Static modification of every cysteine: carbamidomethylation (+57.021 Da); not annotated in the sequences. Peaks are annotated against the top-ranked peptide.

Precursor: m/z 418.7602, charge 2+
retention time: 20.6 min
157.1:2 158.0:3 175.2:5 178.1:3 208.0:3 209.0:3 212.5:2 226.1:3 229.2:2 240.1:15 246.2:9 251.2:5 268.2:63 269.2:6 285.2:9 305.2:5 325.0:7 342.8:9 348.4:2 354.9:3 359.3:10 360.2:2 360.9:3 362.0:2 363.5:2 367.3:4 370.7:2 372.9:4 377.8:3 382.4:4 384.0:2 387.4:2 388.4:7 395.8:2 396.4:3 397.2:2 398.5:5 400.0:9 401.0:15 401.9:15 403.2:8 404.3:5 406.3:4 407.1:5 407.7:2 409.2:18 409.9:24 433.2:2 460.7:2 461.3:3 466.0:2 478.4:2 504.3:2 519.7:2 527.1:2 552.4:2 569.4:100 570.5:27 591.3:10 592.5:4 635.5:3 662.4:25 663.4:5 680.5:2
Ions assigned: {"175.2": "y1 +R", "246.2": "y2 +A", "359.3": "y3 +I", "569.4": "y5 +PI", "285.2": "y5++", "268.2": "b2 +(pyro)-QR", "591.3": "b5 +PII", "662.4": "b6 +A", "552.4": "y5-NH3", "251.2": "b2-NH3", "461.3": "b4-NH3", "240.1": "a2", "409.9": "precursor-H2O++", "360.2": "y3 iso1", "570.5": "y5 iso1", "592.5": "b5 iso1", "663.4": "b6 iso1"}
Peptide: (pyro)-QRPIIAR (prob. 99%)
Mods: cyclisation to pyroglutamate on the N-terminus
Chemical formula: C37H65N13O9
Calculated mass: 835.5028 Da
Precursor error: +3.6 ppm
Explained intensity: 62%
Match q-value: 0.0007
From protein: Flagellum targeting protein kharon1 (Tb10.6k15.1500, Q38A80)
Residues: 266-272
Protein's organism: Trypanosoma brucei
Observed mass: 835.506 Da

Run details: Species: Trypanosoma brucei. The sample: material: cell lysate; treatment: affinity pull-down with TbUMSBP2 bait; extract: high-salt eluate, SDS-PAGE gel band, tryptic digest. Protein cleavage by trypsin. Spectra were acquired by CID fragmentation; the instrument was LTQ Orbitrap. Low-resolution MS/MS; allow 0.5 m/z on fragment masses.